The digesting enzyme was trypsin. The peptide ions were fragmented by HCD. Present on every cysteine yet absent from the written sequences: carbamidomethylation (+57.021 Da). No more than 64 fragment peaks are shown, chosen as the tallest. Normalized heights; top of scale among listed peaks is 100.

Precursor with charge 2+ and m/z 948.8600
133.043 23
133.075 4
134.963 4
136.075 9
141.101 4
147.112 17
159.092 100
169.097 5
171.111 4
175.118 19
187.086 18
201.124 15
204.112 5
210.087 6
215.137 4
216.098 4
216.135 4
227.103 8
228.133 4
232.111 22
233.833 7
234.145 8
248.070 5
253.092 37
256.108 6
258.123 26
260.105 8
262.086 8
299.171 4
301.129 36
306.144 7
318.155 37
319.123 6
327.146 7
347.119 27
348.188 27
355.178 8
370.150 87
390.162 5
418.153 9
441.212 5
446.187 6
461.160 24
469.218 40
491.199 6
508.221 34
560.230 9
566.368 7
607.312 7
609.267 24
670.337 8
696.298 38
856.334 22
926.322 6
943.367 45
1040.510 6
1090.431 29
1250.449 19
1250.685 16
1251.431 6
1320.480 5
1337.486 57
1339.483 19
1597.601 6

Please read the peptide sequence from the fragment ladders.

The precursor is at m/z 948.8600, its charge is 2+, and its neutral mass is 1895.705 Da.

Starting from water plus a proton (19.018), the y series reads from the C-terminus:
y1 147.112: +128.094 = K
y2 234.145: +87.033 = S
y3 348.188: +114.043 = N
y4 508.221: +160.033 = C(+57.02)
y5 609.267: +101.046 = T
y6 696.298: +87.031 = S
y7 856.334: +160.036 = C(+57.02)
y8 943.367: +87.033 = S
y9 1090.431: +147.064 = F
y10 1250.449: +160.018 = C(+57.02)
y11 1337.486: +87.037 = S
Last y -> MH+ (whole peptide): 559.23 = a gap that this step does not resolve

b-ion series, N-terminus onward, starting at 1.007 (a proton):
b2 301.129: +300.122 = a mass that would fit H + Y, or N + W
b3 461.160: +160.031 = C(+57.02)
b4 560.230: +99.070 = V

That gives [300.122]CVSCFSCSTCNSK; these steps do not settle the rest.

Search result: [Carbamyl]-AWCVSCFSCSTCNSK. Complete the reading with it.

300.122 = [Carbamyl]-AW (calculated 300.122)
Peptide mass: 1895.706 Da (calculated).

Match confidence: 99%
Peak identities:
  147.112 y(1)
  234.145 y(2)
  348.188 y(3)
  508.221 y(4)
  609.267 y(5)
  696.298 y(6)
  856.334 y(7)
  943.367 y(8)
  1090.431 y(9)
  1250.449 y(10)
  1337.486 y(11)
  301.129 b(2)
  461.160 b(3)
  560.230 b(4)
  216.135 y(2)-H2O
  491.199 y(4)-NH3
  926.322 y(8)-NH3
  1320.480 y(11)-NH3
  232.111 internal-CV-CO
  248.070 internal-SC
  260.105 internal-CV
  262.086 internal-TC
  319.123 internal-WC-CO
  347.119 internal-WC
  446.187 internal-WCV
  133.043 imm(C(cam))
  159.092 imm(W)